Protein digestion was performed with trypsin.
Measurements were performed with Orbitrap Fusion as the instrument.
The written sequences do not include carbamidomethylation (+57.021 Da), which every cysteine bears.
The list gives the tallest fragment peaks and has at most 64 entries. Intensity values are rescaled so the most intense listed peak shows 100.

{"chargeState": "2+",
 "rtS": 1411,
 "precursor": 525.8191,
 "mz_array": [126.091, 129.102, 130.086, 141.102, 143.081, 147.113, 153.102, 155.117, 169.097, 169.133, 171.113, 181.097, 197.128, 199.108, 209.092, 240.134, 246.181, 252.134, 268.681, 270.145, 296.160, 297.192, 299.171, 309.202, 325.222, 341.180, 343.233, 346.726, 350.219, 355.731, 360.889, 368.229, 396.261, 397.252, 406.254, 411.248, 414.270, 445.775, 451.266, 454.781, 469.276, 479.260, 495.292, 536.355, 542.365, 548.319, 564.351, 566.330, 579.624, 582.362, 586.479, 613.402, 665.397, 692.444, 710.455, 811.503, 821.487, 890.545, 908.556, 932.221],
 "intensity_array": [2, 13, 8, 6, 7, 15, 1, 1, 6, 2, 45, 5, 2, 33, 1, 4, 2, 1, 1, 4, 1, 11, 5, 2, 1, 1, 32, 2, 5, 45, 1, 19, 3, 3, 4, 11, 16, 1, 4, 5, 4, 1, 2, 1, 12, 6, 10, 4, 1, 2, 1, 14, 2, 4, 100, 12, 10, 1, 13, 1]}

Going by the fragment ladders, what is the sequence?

Neutral mass 1049.624 Da (precursor m/z 525.8191, 2+).

Reading from the C-terminal end, the y series starts at water plus a proton (19.018):
y1 147.113: +128.095 = K
y ion 414.270: +267.157 = a stretch of undetermined residues
y ion 542.365: +128.095 = K
y ion 613.402: +71.037 = A
y ion 710.455: +97.053 = P
y ion 811.503: +101.048 = T
y ion 908.556: +97.053 = P
Beyond the last y ion, up to the whole peptide (MH+): 142.07 = perhaps A + A

With a proton (1.007) as the starting point, the b ladder from the N-terminus reads:
b2 143.081: +142.074 = perhaps A + A
b3 240.134: +97.053 = P
b4 341.180: +101.046 = T

Sequence with mass gaps: (142.074 Da)PTPAK(267.157 Da)K.

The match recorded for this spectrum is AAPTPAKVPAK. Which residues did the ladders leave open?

- AA: calculated 142.074, observed 142.074
- VPA: calculated 267.158, observed 267.157
Total: 1049.623 Da calculated, 1049.624 Da from the precursor.

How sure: very strong
Peak annotations:
* 147.113 = y1
* 414.270 = y4
* 542.365 = y5
* 613.402 = y6
* 710.455 = y7
* 355.731 = y7++
* 811.503 = y8
* 406.254 = y8++
* 908.556 = y9
* 454.781 = y9++
* 143.081 = b2
* 240.134 = b3
* 341.180 = b4
* 129.102 = y1-H2O
* 130.086 = y1-NH3
* 297.192 = y3-H2O
* 396.261 = y4-H2O
* 890.545 = y9-H2O
* 445.775 = y9-H2O++
* 141.102 = internal AP-CO
* 169.097 = internal AP
* 169.133 = internal VP-CO
* 171.113 = internal PT-CO
* 181.097 = internal PT-H2O
* 197.128 = internal VP
* 199.108 = internal PT
* 252.134 = internal APT-H2O
* 270.145 = internal APT
* 296.160 = internal PTP
* 325.222 = internal KVP
* 495.292 = internal PTPAK
* 564.351 = internal PAKVPA